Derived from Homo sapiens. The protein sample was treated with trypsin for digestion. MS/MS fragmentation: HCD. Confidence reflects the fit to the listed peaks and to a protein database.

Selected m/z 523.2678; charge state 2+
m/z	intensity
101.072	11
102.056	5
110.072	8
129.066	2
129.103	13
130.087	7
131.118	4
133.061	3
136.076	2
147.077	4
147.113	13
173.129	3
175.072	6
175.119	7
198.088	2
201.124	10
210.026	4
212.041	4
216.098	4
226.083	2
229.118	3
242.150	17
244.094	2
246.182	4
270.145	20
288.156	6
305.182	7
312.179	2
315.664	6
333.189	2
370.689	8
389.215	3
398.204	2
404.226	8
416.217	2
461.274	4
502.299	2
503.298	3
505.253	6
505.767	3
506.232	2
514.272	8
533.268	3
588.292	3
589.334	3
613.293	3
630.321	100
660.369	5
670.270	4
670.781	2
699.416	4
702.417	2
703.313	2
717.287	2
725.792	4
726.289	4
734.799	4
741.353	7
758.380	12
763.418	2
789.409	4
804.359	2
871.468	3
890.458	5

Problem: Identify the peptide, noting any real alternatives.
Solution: SSLQPEASAR
ID confidence: 0.99

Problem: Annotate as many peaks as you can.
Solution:
101.072 imm Q
102.056 imm E
147.077 a2
173.129 internal SL-CO
175.072 b2
175.119 y1
201.124 internal SL
242.150 internal LQ
270.145 b3-H2O
288.156 b3
315.664 y6^2+
333.189 y3
370.689 y7-H2O^2+
398.204 b4-H2O
404.226 y4
416.217 b4
533.268 y5
613.293 y6-NH3
630.321 y6
741.353 y7-NH3
758.380 y7
871.468 y8

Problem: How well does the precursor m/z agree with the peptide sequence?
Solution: Referenced to the computed m/z of 523.2673, the error is +1.0 ppm.

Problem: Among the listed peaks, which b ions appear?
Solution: b2, b3 and b4.

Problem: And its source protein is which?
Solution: Xin actin-binding repeat-containing protein 1 (XIRP1, Q702N8), residues 1562 to 1571.